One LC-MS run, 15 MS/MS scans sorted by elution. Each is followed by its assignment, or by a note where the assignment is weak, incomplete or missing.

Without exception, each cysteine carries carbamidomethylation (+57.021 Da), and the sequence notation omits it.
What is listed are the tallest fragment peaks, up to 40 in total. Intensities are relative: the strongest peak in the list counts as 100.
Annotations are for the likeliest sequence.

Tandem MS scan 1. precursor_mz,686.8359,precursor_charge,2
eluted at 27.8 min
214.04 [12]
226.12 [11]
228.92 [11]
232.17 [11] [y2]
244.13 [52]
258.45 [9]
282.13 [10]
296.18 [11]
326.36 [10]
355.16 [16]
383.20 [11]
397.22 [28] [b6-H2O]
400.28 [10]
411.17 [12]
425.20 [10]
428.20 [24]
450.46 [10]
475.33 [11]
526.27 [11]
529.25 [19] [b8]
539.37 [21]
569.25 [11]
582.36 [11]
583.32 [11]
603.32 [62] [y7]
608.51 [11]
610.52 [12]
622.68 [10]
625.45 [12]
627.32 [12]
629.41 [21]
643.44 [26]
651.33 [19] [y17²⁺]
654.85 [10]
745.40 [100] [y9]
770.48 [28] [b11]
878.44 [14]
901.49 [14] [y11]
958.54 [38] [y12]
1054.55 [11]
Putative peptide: AGAAGSGGVAAGGDAAGR
Reliability: fairly high, 90%
Competing matches: none close
Intensity explained: 42%
Cleavages seen: 7 of 17
From protein: MSP (Major sperm protein) domain containing protein, putative (LDBPK_091110, A0A3S7WQS6)
Protein's organism: Leishmania donovani

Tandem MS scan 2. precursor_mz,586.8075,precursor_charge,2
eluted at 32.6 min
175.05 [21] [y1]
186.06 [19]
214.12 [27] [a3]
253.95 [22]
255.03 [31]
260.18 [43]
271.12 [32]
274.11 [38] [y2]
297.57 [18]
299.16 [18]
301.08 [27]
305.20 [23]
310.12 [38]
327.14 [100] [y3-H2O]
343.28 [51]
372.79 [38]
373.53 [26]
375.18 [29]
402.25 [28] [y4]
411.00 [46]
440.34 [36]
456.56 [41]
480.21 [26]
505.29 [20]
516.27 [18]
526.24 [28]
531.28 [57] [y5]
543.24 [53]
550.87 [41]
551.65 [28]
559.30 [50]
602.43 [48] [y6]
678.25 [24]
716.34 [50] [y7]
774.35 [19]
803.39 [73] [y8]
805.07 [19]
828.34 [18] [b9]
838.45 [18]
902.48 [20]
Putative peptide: AAVQSNAEGAVR
Reliability: high, 98%
Competing matches: none close
Intensity explained: 34%
Cleavages seen: 8 of 11

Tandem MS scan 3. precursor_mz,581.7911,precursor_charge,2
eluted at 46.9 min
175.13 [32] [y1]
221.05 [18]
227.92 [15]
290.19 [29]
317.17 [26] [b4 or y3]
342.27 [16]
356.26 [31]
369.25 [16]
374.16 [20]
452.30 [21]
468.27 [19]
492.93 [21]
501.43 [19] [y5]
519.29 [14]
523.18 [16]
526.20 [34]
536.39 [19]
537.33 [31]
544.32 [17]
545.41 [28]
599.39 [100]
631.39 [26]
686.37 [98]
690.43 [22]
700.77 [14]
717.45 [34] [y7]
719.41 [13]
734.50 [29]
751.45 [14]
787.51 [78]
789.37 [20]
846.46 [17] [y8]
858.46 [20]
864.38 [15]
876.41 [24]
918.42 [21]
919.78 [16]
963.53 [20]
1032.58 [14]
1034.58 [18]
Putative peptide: SAASESELAAAR
Reliability: fairly high, 90%
Competing matches: none close
Intensity explained: 12%
Cleavages seen: 4 of 11

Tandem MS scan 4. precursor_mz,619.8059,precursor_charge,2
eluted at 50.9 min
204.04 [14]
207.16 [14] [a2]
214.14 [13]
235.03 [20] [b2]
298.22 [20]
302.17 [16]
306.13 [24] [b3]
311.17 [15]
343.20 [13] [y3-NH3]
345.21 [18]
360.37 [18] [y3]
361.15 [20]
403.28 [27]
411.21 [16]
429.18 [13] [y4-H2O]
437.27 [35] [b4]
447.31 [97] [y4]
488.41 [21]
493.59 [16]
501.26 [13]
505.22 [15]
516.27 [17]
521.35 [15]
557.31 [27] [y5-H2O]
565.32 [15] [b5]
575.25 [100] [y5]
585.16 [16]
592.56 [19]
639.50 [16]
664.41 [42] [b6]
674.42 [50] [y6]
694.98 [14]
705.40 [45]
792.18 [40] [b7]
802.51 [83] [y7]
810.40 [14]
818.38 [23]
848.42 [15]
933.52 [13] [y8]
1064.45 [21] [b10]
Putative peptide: AYAMQVQSNAR
Reliability: high, 99%
Competing matches: none close
Intensity explained: 60%
Cleavages seen: 8 of 10

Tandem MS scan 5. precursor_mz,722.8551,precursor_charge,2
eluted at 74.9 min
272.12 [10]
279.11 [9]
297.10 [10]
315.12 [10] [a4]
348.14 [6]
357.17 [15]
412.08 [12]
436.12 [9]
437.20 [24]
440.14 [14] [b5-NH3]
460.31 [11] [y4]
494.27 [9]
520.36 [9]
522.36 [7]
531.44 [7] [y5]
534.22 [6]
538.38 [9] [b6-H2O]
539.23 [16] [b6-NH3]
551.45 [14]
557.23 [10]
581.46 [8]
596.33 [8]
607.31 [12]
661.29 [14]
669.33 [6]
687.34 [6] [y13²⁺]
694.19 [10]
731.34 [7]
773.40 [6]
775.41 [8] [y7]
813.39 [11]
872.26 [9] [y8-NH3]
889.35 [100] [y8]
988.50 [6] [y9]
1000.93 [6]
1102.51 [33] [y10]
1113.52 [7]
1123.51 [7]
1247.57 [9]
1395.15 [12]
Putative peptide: ADGVNVNDEAALEK
Reliability: high, 99%
Competing matches: none close
Intensity explained: 46%
Cleavages seen: 7 of 13

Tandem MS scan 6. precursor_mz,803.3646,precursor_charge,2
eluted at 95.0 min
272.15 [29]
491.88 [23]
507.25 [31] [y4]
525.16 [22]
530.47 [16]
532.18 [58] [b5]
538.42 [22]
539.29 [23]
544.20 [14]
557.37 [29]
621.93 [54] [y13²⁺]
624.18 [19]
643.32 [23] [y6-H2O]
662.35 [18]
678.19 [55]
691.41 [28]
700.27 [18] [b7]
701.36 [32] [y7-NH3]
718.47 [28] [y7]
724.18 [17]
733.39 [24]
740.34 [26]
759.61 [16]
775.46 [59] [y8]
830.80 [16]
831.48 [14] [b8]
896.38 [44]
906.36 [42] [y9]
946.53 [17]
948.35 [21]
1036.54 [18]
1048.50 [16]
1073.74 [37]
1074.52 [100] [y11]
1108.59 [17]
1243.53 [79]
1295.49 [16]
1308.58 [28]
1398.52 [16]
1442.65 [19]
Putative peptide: SFEPAPAMGGPGNMSR
Reliability: fairly high, 90%
Competing matches: none close
Intensity explained: 39%
Cleavages seen: 6 of 15
From protein: Hypothetical_protein_conserved (CGC20_25450, A0A3Q8IH91)
Protein's organism: Leishmania donovani

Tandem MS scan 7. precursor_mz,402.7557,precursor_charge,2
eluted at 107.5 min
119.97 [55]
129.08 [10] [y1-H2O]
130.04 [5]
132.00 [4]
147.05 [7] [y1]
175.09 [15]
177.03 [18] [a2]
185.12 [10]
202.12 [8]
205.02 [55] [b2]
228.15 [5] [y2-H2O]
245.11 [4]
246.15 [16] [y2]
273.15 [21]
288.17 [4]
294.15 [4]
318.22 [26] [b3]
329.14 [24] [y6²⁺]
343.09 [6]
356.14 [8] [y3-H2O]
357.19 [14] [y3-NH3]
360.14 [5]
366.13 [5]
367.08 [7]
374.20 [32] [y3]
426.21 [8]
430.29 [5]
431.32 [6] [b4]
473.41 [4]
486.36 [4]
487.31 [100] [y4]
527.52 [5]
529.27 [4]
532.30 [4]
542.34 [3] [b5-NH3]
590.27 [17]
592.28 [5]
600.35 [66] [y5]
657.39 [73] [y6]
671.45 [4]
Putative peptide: FGLLQVK
Reliability: high, 99%
Competing matches: none close
Intensity explained: 68%
Cleavages seen: 6 of 6

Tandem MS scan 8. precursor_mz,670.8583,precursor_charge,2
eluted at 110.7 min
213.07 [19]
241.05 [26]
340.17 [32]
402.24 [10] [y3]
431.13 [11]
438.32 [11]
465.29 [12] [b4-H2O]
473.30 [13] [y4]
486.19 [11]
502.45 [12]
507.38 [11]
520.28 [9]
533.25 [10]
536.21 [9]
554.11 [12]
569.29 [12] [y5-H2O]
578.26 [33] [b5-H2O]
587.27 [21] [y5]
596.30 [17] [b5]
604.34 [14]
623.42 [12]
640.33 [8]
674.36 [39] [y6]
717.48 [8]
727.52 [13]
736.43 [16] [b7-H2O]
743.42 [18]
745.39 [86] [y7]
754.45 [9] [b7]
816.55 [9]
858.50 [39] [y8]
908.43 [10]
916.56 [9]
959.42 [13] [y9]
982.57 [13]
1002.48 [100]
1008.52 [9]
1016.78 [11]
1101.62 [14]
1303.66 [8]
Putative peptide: FAYTLASNANLR
Reliability: high, 99%
Competing matches: none close
Intensity explained: 43%
Cleavages seen: 7 of 11

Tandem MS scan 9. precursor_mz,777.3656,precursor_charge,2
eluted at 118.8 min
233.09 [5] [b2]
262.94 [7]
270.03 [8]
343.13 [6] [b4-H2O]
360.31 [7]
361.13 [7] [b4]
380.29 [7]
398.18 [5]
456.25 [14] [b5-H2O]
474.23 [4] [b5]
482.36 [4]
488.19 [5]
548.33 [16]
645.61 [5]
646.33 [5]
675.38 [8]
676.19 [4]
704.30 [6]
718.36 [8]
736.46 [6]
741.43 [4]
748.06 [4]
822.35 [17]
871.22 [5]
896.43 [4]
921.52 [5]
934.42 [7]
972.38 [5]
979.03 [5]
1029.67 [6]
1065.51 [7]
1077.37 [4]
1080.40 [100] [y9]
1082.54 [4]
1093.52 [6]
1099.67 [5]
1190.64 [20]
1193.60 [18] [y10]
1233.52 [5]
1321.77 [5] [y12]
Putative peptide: TMGALPLCDDAAYR
Reliability: low, 60%
Competing matches: none close

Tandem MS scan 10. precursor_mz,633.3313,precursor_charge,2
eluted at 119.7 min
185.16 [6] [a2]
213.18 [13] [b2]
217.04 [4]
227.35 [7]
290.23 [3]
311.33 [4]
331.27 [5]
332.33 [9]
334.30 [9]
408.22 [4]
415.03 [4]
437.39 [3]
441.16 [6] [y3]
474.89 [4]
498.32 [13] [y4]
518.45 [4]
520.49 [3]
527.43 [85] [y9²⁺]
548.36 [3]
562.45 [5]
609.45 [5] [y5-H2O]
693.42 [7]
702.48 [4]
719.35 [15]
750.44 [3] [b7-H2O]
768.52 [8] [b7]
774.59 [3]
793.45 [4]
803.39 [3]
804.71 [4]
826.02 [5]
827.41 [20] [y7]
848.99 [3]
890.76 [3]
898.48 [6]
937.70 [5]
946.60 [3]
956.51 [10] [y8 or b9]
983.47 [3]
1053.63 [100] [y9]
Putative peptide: VLPESIEGMYK
Reliability: high, 99%
Competing matches: none close
Intensity explained: 66%
Cleavages seen: 4 of 10
From protein: 60S ribosomal protein L5, putative (CGC20_0095, A0A3Q8IJC5)
Protein's organism: Leishmania donovani

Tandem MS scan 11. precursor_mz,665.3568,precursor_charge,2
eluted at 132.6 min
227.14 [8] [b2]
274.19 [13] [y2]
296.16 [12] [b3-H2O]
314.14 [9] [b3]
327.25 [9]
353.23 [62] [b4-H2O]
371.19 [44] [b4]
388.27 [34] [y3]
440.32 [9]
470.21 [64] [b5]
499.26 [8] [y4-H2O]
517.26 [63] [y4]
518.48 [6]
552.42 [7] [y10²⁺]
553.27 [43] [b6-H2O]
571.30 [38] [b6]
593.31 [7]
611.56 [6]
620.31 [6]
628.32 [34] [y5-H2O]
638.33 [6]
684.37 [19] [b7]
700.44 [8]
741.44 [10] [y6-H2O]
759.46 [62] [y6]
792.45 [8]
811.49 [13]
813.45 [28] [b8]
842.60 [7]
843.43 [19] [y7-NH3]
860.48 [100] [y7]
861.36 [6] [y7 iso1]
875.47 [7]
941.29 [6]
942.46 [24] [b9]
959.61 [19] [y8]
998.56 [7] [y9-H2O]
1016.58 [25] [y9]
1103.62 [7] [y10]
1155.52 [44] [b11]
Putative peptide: (ac)-AISGVTLEENVR
Reliability: high, 99%
Competing matches: none close
Intensity explained: 89%
Cleavages seen: 10 of 11
From protein: ADF/Cofilin (CGC20_25815, A0A3S7X2A7)
Protein's organism: Leishmania donovani

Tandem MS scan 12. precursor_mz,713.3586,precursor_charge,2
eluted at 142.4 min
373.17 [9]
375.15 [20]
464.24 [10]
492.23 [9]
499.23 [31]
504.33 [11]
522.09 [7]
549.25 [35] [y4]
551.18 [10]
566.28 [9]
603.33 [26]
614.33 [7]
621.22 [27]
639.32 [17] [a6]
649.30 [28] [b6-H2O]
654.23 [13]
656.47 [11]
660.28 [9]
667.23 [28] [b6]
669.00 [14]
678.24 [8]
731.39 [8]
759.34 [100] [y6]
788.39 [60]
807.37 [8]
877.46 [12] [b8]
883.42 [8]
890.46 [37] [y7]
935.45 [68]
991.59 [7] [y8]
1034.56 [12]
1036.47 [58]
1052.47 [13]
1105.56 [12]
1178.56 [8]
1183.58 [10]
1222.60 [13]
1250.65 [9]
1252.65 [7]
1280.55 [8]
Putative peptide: VFMGTMPLPNYR
Reliability: fairly high, 90%
Competing matches: none close
Intensity explained: 33%
Cleavages seen: 4 of 11

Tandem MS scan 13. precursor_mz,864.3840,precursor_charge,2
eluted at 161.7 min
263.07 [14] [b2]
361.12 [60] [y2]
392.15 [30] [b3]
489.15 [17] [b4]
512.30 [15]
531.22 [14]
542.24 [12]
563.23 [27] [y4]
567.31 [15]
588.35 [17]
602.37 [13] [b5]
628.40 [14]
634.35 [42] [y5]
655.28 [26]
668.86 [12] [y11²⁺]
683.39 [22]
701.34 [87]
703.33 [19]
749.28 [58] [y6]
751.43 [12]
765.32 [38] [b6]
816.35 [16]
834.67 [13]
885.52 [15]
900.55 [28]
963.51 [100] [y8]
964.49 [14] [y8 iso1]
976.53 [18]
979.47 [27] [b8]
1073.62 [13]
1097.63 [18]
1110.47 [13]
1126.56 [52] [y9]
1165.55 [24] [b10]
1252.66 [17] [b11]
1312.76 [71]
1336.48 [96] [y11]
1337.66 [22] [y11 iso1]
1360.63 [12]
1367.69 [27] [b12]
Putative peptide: DFEPLYDVDASDWR
Reliability: high, 99%
Competing matches: none close
Intensity explained: 60%
Cleavages seen: 10 of 13
From protein: Cytochrome c oxidase subunit VI, putative (CGC20_21930, A0A3Q8IE33)
Protein's organism: Leishmania donovani

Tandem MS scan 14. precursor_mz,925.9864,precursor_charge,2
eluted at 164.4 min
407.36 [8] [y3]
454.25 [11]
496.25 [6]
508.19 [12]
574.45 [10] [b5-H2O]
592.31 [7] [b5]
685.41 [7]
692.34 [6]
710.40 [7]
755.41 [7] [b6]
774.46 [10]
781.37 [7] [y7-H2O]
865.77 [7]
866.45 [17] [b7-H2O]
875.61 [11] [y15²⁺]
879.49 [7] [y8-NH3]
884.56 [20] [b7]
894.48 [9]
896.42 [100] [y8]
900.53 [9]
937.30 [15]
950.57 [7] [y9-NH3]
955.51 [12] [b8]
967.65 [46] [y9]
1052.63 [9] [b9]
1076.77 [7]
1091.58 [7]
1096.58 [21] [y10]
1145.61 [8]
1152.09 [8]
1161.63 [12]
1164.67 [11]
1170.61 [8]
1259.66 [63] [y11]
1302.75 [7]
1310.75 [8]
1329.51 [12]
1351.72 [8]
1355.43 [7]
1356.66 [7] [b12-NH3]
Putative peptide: TLYTLYEAPTGYAIFK
Reliability: fairly high, 90%
Competing matches: none close
Intensity explained: 64%
Cleavages seen: 7 of 15
From protein: Nucleolar protein 56 (CGC20_36000, A0A3S5H6F4)
Protein's organism: Leishmania donovani

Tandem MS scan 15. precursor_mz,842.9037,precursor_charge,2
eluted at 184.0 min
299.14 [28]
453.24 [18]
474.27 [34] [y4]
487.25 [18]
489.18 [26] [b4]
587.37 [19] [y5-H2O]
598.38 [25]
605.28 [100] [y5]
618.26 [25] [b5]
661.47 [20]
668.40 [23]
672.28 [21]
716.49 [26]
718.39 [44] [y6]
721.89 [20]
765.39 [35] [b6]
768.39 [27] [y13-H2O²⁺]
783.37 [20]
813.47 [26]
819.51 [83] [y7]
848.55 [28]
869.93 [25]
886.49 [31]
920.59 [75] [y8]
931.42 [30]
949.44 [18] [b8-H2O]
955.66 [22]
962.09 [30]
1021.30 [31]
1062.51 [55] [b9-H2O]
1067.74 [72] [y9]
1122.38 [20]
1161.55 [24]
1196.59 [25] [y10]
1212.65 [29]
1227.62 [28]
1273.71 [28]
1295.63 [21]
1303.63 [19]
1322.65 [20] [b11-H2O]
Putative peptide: MDLEEFTTIMEGLR
Reliability: high, 99%
Competing matches: none close
Intensity explained: 52%
Cleavages seen: 7 of 13

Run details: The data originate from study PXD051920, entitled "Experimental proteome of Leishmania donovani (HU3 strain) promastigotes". Taxon: Leishmania donovani. Mid-log promastigotes lysed in SDS/urea buffer; S-Trap trypsin digestion or short-run SDS-PAGE in-gel digestion with trypsin or chymotrypsin; C18 desalting; nanoLC (180 min gradient, C18) on LTQ-Orbitrap Velos Pro, top-20 DDA with dynamic exclusion. Experimental condition: strain: HU3; material: promastigote cells; time: mid-logarithmic growth phase; medium: RPMI with 10% fetal bovine serum and hemin. Enzyme: trypsin. The instrument in this experiment was LTQ Orbitrap Velos. MS2 resolution: low (0.5 m/z tolerance).